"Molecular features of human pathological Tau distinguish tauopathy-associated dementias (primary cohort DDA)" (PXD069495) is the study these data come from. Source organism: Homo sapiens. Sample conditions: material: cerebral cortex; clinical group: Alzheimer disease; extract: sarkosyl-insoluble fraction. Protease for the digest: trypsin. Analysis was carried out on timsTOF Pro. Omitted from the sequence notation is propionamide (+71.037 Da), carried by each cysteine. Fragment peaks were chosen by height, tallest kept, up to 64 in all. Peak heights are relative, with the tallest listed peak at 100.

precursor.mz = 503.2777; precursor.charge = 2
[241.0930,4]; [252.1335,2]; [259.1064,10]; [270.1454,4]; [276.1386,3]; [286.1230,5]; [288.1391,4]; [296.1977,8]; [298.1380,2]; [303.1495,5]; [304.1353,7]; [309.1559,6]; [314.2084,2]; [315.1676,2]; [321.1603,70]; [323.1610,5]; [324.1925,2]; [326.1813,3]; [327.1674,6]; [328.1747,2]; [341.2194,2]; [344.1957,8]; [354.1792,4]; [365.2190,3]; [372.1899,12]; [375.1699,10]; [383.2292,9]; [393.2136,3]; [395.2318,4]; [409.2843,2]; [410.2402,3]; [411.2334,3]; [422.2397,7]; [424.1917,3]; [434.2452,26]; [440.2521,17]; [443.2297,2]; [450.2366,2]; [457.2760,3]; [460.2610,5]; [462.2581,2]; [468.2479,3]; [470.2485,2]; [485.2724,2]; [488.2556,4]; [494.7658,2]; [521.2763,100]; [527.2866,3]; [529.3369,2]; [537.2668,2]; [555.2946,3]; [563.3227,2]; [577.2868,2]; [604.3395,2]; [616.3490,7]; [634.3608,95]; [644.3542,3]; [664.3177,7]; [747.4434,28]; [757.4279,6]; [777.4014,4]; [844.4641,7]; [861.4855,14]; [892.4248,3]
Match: GSNLLSICK (0.99)
Modified residues: only the fixed ones; Molecular formula: C42H76N12O14S; Bond coverage: 6 of 8; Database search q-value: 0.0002; Observed mass: 1004.541 Da; Order not shown by the fragments: G1-S2, C8-K9
Peak assignments:
* 241.0930 = b3-H2O
* 252.1335 = y4-H2O(2+)
* 259.1064 = b3
* 288.1391 = IC internal
* 296.1977 = LLS-H2O internal
* 303.1495 = y2-H2O
* 304.1353 = y2-NH3
* 314.2084 = LLS internal
* 315.1676 = SNL internal
* 321.1603 = y2
* 341.2194 = NLL internal
* 344.1957 = a4
* 354.1792 = b4-H2O
* 365.2190 = y6-H2O(2+)
* 372.1899 = b4
* 375.1699 = SIC internal
* 422.2397 = y7-H2O(2+)
* 434.2452 = y3
* 457.2760 = a5
* 468.2479 = b5-NH3
* 485.2724 = b5
* 488.2556 = LSIC internal
* 494.7658 = p-NH3(2+)
* 521.2763 = y4
* 616.3490 = y5-H2O
* 634.3608 = y5
* 747.4434 = y6
* 844.4641 = y7-NH3
* 861.4855 = y7